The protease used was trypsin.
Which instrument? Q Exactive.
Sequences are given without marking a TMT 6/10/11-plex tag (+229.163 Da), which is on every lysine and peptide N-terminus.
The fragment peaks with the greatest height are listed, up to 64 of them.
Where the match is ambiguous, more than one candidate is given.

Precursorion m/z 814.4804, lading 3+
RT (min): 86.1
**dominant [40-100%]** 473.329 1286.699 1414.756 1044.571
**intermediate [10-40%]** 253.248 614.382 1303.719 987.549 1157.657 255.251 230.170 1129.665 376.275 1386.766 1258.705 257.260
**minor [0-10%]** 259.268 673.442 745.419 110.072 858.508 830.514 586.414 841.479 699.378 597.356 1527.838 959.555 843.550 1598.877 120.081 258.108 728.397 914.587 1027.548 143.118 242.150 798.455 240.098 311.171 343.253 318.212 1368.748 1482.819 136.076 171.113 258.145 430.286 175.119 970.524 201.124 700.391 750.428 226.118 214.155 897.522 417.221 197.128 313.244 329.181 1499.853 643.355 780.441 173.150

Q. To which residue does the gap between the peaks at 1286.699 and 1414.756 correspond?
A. The gap equals 128.057 and corresponds to glutamine (Q), which has a residue mass of 128.059.

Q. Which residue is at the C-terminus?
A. It is lysine (K).

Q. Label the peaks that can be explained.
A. 376.275: y1 +K; 473.329: y2 +P; 586.414: y3 +I; 673.442: y4 +S; 843.550: y6 +GL; 914.587: y7 +A; 614.382: b3 +RID; 745.419: b4 +M; 858.508: b5 +I; 987.549: b6 +E; 1044.571: b7 +G; 1157.657: b8 +L; 1286.699: b9 +E; 1414.756: b10 +Q; 1527.838: b11 +I; 1598.877: b12 +A; 597.356: b3-NH3; 728.397: b4-NH3; 841.479: b5-NH3; 970.524: b6-NH3; 1027.548: b7-NH3; 830.514: a5; 959.555: a6; 1129.665: a8; 1258.705: a9; 1386.766: a10; 1499.853: a11; 143.118: internal GL-CO; 171.113: internal GL; 201.124: internal LS; 214.155: internal QI-CO; 240.098: internal EQ-H2O; 242.150: internal QI; 258.108: internal EQ; 258.145: internal GLS; 329.181: internal AGLS; 230.170: tag ion

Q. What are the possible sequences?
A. {"RIDMIEGLEQIAGLSIPK": "almost certain, 99%"}